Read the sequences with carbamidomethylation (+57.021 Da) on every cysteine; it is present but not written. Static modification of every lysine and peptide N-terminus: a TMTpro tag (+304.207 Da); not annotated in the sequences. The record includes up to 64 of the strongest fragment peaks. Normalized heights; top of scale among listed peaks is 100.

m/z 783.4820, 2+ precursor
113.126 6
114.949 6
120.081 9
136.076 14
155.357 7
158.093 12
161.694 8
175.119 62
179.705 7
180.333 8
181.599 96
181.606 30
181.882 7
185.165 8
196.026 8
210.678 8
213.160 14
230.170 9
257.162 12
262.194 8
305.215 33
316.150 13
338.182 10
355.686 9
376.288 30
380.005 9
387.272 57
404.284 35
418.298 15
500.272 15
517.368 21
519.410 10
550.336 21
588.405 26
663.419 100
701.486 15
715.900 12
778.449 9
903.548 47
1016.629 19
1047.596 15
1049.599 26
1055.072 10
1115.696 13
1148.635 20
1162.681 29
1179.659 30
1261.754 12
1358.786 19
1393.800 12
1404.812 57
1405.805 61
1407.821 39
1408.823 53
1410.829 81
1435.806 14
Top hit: VLAISDLVIYR
Probability: 99%
Competing matches: nothing close
Mods: only the fixed ones; Theoretical neutral mass: 1564.9513 Da; Observed mass: 1564.949 Da
Annotation:
y5 663.419
y1 175.119
b6 903.548
b1 404.284
cleaved tag 305.215
a1 376.288
y10 1162.681
b3 588.405
y9 1049.599
b2 517.368
y4 550.336
b7 1016.629
b4 701.486
Imm-Y 136.076
internal ISD 316.150
b8 1115.696
y1-17 158.093
y2 338.182
y6 778.449

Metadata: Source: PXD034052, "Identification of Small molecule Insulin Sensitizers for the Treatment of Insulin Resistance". The sample derives from Mus musculus. Sample conditions: multiplex: pooled TMTpro-16plex channels of mixed experimental conditions. Proteolytic enzyme: trypsin. Run on Orbitrap Eclipse, fragmented with HCD.